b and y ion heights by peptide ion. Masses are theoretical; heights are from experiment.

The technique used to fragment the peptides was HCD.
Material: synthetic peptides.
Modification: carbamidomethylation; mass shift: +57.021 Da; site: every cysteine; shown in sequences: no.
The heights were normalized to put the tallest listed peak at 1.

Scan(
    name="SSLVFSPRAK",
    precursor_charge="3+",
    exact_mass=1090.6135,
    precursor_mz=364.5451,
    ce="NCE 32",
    masses=np.array([147.113, 175.071, 218.150, 236.156, 279.672, 288.155, 353.206, 374.251, 402.740, 471.304, 558.336, 705.404, 804.473]),
    heights=np.array([0.040, 0.180, 0.020, 0.070, 0.060, 0.030, 0.080, 0.020, 0.040, 0.530, 0.790, 1.000, 0.180]),
    ann=["y1+", "b2+", "y2+", "y4++", "y5++", "b3+", "y6++", "y3+", "y7++", "y4+", "y5+", "y6+", "y7+"]
)

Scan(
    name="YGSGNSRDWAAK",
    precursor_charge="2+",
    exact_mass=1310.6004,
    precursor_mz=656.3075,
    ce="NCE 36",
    masses=np.array([147.113, 218.150, 221.092, 289.187, 308.124, 419.178, 474.238, 475.266, 502.749, 512.218, 546.265, 547.736, 574.776, 583.255, 590.293, 722.322, 746.394, 833.426, 837.349, 947.469, 1004.491, 1023.428, 1091.523, 1094.465, 1148.544, 1165.502]),
    heights=np.array([0.990, 1.000, 0.540, 0.290, 0.070, 0.040, 0.010, 0.360, 0.080, 0.060, 0.270, 0.070, 0.320, 0.020, 0.060, 0.080, 0.050, 0.140, 0.880, 0.100, 0.340, 0.250, 0.360, 0.600, 0.650, 0.430]),
    ann=["y1+", "y2+", "b2+", "y3+", "b3+", "b8++", "y8++", "y4+", "y9++", "b9++", "y10++", "b10++", "y11++", "b11++", "y5+", "b7+", "y6+", "y7+", "b8+", "y8+", "y9+", "b9+", "y10+", "b10+", "y11+", "b11+"]
)

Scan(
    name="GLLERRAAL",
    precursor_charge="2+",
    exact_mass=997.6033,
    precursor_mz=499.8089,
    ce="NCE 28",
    masses=np.array([132.102, 171.113, 203.139, 284.197, 293.693, 363.224, 398.743, 414.756, 430.277, 434.262, 569.341]),
    heights=np.array([0.120, 0.120, 0.080, 0.080, 1.000, 0.160, 0.080, 0.040, 0.080, 0.200, 0.120]),
    ann=["y1+", "b2+", "y2+", "b3+", "y5++", "b6++", "b7++", "y7++", "y4+", "b8++", "b5+"]
)

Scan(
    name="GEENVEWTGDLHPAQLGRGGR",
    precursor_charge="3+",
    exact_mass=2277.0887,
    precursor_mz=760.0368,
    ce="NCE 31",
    masses=np.array([175.119, 187.071, 289.162, 316.114, 430.157, 456.262, 524.792, 529.225, 581.334, 638.847, 658.268, 667.358, 717.882, 810.921, 875.443, 911.517, 924.977, 981.998, 1046.520]),
    heights=np.array([0.020, 0.180, 0.020, 0.070, 0.080, 0.180, 0.080, 0.100, 0.420, 0.030, 0.030, 0.300, 0.550, 0.730, 1.000, 0.080, 0.210, 0.150, 0.080]),
    ann=["y1+", "b2+", "y3+", "b3+", "b4+", "y9++", "y10++", "b5+", "y11++", "y12++", "b6+", "y13++", "y14++", "y15++", "y16++", "y9+", "y17++", "y18++", "y19++"]
)

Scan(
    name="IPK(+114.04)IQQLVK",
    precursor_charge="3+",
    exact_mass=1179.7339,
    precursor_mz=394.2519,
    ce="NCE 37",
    masses=np.array([147.113, 211.144, 246.181, 359.265, 453.282, 487.324, 566.366, 615.382, 728.466, 822.483]),
    heights=np.array([1.000, 0.090, 0.460, 0.190, 0.390, 0.100, 0.070, 0.130, 0.260, 0.090]),
    ann=["y1+", "b2+", "y2+", "y3+", "b3+", "y4+", "b4+", "y5+", "y6+", "b6+"]
)

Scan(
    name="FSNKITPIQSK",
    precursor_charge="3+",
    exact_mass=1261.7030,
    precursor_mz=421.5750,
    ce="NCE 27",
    masses=np.array([147.113, 234.145, 235.108, 286.674, 346.192, 349.151, 362.203, 394.719, 457.787, 475.287, 477.246, 514.809, 558.325, 572.340, 590.330, 673.388, 691.377, 786.472, 914.567]),
    heights=np.array([0.015, 0.075, 0.075, 0.358, 0.104, 0.015, 0.179, 0.030, 0.075, 0.149, 0.104, 0.075, 0.343, 1.000, 0.179, 0.299, 0.090, 0.134, 0.015]),
    ann=["y1+", "y2+", "b2+", "y5++", "b6++", "b3+", "y3+", "b7++", "y8++", "y4+", "b4+", "y9++", "y10++", "y5+", "b5+", "y6+", "b6+", "y7+", "y8+"]
)

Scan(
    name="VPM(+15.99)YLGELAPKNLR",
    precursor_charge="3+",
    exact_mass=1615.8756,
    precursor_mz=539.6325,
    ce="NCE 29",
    masses=np.array([197.128, 314.200, 349.719, 406.261, 499.293, 555.835, 627.394, 637.367, 698.431, 710.884, 759.411, 806.375]),
    heights=np.array([0.167, 1.000, 0.167, 0.417, 0.333, 0.333, 0.667, 0.500, 0.167, 0.500, 0.333, 0.167]),
    ann=["b2+", "y5++", "y6++", "y7++", "y9++", "y10++", "y5+", "y11++", "y6+", "y12++", "y13++", "b7+"]
)

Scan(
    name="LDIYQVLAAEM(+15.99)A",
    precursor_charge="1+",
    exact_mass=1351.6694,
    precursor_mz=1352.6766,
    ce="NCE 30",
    masses=np.array([229.118, 237.090, 342.202, 366.133, 437.170, 505.266, 621.291, 633.324, 732.393, 845.477, 916.514, 987.551]),
    heights=np.array([0.180, 0.370, 0.520, 0.170, 0.250, 0.210, 0.150, 0.590, 1.000, 0.310, 0.230, 0.150]),
    ann=["b2+", "y2+", "b3+", "y3+", "y4+", "b4+", "y6+", "b5+", "b6+", "b7+", "b8+", "b9+"]
)

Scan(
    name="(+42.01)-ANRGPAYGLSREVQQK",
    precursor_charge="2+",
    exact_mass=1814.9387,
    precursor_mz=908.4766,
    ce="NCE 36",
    masses=np.array([147.113, 228.098, 275.171, 384.199, 441.220, 593.310, 609.310, 631.341, 657.831, 707.365, 771.395, 772.374, 794.931, 829.395, 835.424, 874.474, 942.479, 1044.580, 1207.643, 1375.733, 1432.754]),
    heights=np.array([0.600, 0.160, 0.200, 1.000, 0.270, 0.440, 0.350, 0.130, 0.220, 0.100, 0.350, 0.510, 0.110, 0.470, 0.470, 0.210, 0.380, 0.500, 0.260, 0.370, 0.650]),
    ann=["y1+", "b2+", "y2+", "b3+", "b4+", "b11++", "b6+", "y5+", "b12++", "b13++", "b14++", "b7+", "y14++", "b8+", "b15++", "y7+", "b9+", "y9+", "y10+", "y12+", "y13+"]
)